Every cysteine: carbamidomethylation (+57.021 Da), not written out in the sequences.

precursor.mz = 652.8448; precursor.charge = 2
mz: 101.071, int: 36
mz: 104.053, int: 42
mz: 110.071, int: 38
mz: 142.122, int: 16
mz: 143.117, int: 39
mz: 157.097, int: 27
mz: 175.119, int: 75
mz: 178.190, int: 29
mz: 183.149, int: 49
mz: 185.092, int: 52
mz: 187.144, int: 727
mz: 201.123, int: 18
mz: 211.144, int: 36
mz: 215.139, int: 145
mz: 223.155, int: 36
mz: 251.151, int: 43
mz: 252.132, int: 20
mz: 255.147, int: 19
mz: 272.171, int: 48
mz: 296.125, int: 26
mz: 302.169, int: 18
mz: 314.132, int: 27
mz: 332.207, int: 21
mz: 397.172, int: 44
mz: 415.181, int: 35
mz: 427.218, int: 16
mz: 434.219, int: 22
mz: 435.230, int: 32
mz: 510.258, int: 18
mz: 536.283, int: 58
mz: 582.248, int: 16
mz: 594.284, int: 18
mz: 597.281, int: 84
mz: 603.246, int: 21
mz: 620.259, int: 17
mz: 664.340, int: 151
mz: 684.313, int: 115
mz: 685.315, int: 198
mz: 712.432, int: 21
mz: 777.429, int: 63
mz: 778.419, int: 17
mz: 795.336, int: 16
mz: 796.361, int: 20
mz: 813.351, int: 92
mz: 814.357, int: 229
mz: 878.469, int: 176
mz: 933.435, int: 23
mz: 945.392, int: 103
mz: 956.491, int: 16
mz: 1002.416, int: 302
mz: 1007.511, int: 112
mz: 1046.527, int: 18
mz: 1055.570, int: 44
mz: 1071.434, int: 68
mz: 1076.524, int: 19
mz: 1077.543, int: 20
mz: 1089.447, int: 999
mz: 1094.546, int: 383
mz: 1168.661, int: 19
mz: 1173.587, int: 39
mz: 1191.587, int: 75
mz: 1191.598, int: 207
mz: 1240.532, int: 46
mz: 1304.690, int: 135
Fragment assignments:
- 175.119: y1 +R
- 272.171: y2 +P
- 435.230: y3 +Y
- 536.283: y4 +T
- 664.340: y5 +Q
- 777.429: y6 +I
- 878.469: y7 +T
- 1007.511: y8 +E
- 1094.546: y9 +S
- 1191.598: y10 +P
- 211.144: b2 +LP
- 427.218: b4 +SE
- 255.147: y2-NH3
- 1173.587: y10-H2O
- 510.258: b5-H2O
- 183.149: a2
- 1304.690: p
- 296.125: internal PSE-H2O
- 314.132: internal PSE
- 415.181: internal PSET
- 101.071: Q immonium
Suggested sequence: LPSETIQTYPR
Confidence: near certain, 99%
Molecular formula: C58H93N15O19; Theoretical neutral mass: 1303.6772 Da; Explained intensity: 31%; Cleavages seen: 10 of 10; Neutral mass: 1303.675 Da; Order not shown by the fragments: none

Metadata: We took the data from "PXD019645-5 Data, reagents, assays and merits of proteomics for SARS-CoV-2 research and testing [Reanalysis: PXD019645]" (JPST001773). The digestion used trypsin. Analysis was carried out on Orbitrap Fusion Lumos.